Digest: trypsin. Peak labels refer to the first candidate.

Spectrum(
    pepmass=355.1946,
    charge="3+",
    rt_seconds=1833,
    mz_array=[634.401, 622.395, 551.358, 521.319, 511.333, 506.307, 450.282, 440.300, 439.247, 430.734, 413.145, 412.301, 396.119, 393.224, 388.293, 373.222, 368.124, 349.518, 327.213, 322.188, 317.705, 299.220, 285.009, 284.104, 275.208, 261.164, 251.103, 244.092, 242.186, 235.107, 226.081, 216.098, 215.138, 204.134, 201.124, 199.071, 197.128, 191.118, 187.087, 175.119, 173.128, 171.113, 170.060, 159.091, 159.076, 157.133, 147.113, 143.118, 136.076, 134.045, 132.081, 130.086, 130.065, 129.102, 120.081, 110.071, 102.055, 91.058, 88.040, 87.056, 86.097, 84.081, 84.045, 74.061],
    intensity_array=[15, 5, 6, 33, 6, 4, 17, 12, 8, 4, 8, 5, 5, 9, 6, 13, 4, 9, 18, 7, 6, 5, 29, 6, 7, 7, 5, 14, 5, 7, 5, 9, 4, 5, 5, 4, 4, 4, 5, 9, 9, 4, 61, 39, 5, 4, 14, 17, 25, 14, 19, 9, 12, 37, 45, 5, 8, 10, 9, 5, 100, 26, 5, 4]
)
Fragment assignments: 147.113 is y1 +K, 74.061 is y1++, 450.282 is y3 +FR, 521.319 is y4 +A, 261.164 is y4++, 634.401 is y5 +L, 317.705 is y5++, 439.247 is y7++ +NE, 129.102 is y1-H2O, 130.086 is y1-NH3, 373.222 is y6-H2O++, 430.734 is y7-NH3++, 284.104 is b2-NH3, 413.145 is b3-NH3, 349.518 is precursor-NH3+++, 216.098 is int. NE-CO, 226.081 is int. NE-H2O, 244.092 is int. NE, 84.045 is E-H2O immonium, 84.081 is K-NH3 immonium, 86.097 is L/I immonium, 87.056 is N immonium, 102.055 is E immonium, 120.081 is F immonium, 159.091 is W immonium
Ranked matches:
1) WNELAFRK | 99%
Theoretical neutral mass: 1062.5611 Da
Mass error: +0.9 ppm
Intensity explained: 54%
Cleavages seen: 5 of 7
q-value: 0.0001
Measured neutral mass: 1062.562 Da
Order taken from the database: N2-E3, F6-R7